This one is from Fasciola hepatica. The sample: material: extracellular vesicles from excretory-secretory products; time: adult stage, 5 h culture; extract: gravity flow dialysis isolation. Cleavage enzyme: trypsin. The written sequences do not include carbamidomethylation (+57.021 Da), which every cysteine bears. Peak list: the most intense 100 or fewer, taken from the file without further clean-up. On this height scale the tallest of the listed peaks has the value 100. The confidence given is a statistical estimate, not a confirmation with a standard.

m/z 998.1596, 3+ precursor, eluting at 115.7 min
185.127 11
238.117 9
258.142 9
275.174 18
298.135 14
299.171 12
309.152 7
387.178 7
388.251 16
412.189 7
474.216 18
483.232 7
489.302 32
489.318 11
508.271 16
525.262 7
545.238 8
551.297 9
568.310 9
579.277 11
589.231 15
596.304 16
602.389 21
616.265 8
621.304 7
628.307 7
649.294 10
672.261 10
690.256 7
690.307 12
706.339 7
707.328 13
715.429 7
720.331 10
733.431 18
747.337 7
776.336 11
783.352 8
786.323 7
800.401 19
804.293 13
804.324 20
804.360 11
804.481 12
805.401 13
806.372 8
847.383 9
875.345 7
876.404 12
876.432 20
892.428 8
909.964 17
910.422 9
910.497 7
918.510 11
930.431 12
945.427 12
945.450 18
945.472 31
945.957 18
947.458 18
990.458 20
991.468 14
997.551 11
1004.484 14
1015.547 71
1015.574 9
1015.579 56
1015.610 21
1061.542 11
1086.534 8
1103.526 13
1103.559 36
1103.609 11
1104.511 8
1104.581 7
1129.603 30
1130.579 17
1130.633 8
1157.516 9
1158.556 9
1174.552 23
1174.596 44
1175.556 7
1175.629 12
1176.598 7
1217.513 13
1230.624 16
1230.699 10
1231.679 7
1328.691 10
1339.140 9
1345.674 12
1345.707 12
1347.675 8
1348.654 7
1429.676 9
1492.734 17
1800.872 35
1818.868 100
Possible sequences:
#1 AINPEAGFFGVAPGTAM[Oxidation]DTNPNAMLTIQK	0.99
Calculated mass: 2991.4470 Da | Bond coverage: 20 of 28 | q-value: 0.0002 | Order not shown by the fragments: A1-I2, P4-E5, G7-F8, P13-A16, D18-T19, Q28-K29
Fragment annotation: [(275.174, "y(2)"), (388.251, "y(3)"), (489.302, "y(4)"), (602.389, "y(5)"), (733.431, "y(6)"), (804.481, "y(7)"), (918.510, "y(8)"), (1015.574, "y(9)"), (1129.603, "y(10)"), (1345.674, "y(12)"), (1492.734, "y(13)"), (1818.868, "y(17)"), (945.450, "y(18)^2+"), (1347.675, "y(26)^2+"), (185.127, "b(2)"), (299.171, "b(3)"), (525.262, "b(5)"), (596.304, "b(6)"), (800.401, "b(8)"), (947.458, "b(9)"), (1004.484, "b(10)"), (1103.559, "b(11)"), (1174.596, "b(12)"), (258.142, "y(2)-17"), (715.429, "y(6)-18"), (1800.872, "y(17)-18"), (1339.140, "y(26)-17^2+"), (579.277, "b(6)-17"), (783.352, "b(8)-17"), (930.431, "b(9)-17"), (1086.534, "b(11)-17"), (568.310, "a(6)"), (589.231, "int PGTAM[Oxidation]D"), (649.294, "int PEAGFF"), (945.957, "y(18)^2+ M+1")]